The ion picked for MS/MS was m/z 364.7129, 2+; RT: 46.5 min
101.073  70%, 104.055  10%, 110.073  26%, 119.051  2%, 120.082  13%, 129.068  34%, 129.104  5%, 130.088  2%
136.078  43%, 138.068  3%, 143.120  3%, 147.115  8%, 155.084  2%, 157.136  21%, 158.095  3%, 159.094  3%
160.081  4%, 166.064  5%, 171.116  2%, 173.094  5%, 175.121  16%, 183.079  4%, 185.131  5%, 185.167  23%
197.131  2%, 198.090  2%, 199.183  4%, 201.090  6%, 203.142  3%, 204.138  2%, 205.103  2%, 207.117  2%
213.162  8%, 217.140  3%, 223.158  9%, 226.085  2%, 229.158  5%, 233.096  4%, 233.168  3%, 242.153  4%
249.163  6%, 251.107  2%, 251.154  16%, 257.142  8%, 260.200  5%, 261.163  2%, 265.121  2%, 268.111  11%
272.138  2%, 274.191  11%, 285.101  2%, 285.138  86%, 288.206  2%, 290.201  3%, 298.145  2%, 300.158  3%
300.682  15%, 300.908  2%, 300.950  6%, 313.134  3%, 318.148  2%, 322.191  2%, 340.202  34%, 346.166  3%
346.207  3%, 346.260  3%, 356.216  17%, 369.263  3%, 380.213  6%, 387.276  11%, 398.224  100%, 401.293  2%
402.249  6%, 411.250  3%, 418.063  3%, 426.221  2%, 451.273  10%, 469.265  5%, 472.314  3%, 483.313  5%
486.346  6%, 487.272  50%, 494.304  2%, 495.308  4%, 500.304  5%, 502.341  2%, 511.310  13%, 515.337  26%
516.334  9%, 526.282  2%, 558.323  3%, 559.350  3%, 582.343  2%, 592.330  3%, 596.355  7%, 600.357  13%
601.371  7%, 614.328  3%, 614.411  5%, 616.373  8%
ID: GAIFHIA (0.75)
Fragment annotation: a2 = 101.07, Imm-H = 110.07, Imm-F = 120.08, b2 = 129.07, y2-H2O = 185.13, y2 = 203.14, b3 = 242.15, y5^2 = 300.68, y3-H2O = 322.19, y3 = 340.20, internal IFH = 398.22, y4-H2O = 469.27, y4 = 487.27, internal IFHI = 511.31, b5 = 526.28, y5 = 600.36

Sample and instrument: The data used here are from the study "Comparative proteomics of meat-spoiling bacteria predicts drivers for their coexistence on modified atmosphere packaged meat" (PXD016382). Conditions of this sample: material: bacterial cells; medium: meat simulation medium; time: exponential growth phase. Enzyme used for proteolysis: trypsin. The mass spectrometer used was Q Exactive HF-X, with HCD as the fragmentation method.